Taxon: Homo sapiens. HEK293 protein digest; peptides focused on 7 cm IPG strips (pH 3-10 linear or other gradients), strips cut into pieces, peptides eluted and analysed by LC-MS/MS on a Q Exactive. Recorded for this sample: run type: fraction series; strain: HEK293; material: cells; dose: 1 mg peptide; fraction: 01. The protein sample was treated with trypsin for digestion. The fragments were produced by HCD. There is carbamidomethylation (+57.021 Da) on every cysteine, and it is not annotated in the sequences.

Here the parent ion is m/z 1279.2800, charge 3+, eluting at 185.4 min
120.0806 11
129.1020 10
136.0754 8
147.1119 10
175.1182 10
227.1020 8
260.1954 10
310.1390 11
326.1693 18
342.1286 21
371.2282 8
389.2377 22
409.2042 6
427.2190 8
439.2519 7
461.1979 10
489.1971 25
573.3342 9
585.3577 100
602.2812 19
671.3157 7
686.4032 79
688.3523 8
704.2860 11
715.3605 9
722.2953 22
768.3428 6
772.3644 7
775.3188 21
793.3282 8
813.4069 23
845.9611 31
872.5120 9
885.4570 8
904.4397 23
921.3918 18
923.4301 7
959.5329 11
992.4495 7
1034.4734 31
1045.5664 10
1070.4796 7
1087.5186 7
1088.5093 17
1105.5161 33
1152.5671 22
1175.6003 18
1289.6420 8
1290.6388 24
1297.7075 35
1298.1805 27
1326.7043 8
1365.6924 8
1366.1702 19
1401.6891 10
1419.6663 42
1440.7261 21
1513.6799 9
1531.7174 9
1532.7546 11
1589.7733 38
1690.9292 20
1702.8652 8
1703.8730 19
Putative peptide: SYDDQLAQIAPETVPEDFILGIEDDTSSVTPVELK via the M+1 peak
Estimated confidence: 90%
Modified residues: none
Formula: C169H264N38O63
Monoisotopic mass: 3833.8622 Da
Explained intensity: 67%
Taxon: Homo sapiens
Precursor neutral mass: 3834.818 Da (M+1 peak)
Peak identities: 147.1119 is y1 +K, 260.1954 is y2 +L, 389.2377 is y3 +E, 585.3577 is y5 +PV, 686.4032 is y6 +T, 872.5120 is y8 +SV, 959.5329 is y9 +S, 1175.6003 is y11 +DT, 1290.6388 is y12 +D, 1419.6663 is y13 +E, 1532.7546 is y14 +I, 1589.7733 is y15 +G, 1702.8652 is y16 +L, 1152.5671 is y21 2+, 1365.6924 is y25 2+, 722.2953 is b6, 793.3282 is b7 +A, 921.3918 is b8 +Q, 1034.4734 is b9 +I, 1105.5161 is b10 +A, 1531.7174 is b14, 129.1020 is y1-H2O, 371.2282 is y3-H2O, 704.2860 is b6-H2O, 775.3188 is b7-H2O, 227.1020 is internal PE, 326.1693 is internal VPE, 342.1286 is internal PED, 427.2190 is internal PETV, 439.2519 is internal PVEL, 489.1971 is internal PEDF, 602.2812 is internal PEDFI, 715.3605 is internal PEDFIL, 120.0806 is F immonium, 136.0754 is Y immonium, 1703.8730 is y16 isotope